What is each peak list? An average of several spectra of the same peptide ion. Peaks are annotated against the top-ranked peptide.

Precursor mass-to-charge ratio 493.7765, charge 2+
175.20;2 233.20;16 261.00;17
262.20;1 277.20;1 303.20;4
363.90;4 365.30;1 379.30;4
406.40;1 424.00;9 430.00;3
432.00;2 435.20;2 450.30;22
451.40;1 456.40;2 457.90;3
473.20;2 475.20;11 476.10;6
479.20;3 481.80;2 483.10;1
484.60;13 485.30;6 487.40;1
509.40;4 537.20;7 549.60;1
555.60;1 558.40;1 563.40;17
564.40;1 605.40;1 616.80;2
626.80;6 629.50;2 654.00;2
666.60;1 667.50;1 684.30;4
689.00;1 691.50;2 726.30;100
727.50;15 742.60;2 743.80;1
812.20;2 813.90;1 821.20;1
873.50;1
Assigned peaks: [(303.20, "y2+"), (450.30, "y3+"), (563.40, "y4+"), (726.30, "y5+"), (363.90, "y5++"), (261.00, "b2+"), (424.00, "b3+"), (537.20, "b4+"), (684.30, "b5+"), (812.20, "b6+"), (233.20, "a2+"), (484.60, "parent-H2O++"), (451.40, "y3+ isotope"), (564.40, "y4+ isotope")]
First choice: LFYLFQR
Confidence in the match: very high, 99%
Elemental formula: C50H71N11O10
Theoretical neutral mass: 985.5385 Da
Protein: Synembryn-like chaperone C3E7.04c (SPBC3E7.04c, G2TRT0)
Position in protein: 450-456
Residues the ladder does not order: L1-F2

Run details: Sampled organism(s): Schizosaccharomyces pombe. Spectra were acquired by CID fragmentation. MS2 resolution: low (0.5 m/z tolerance).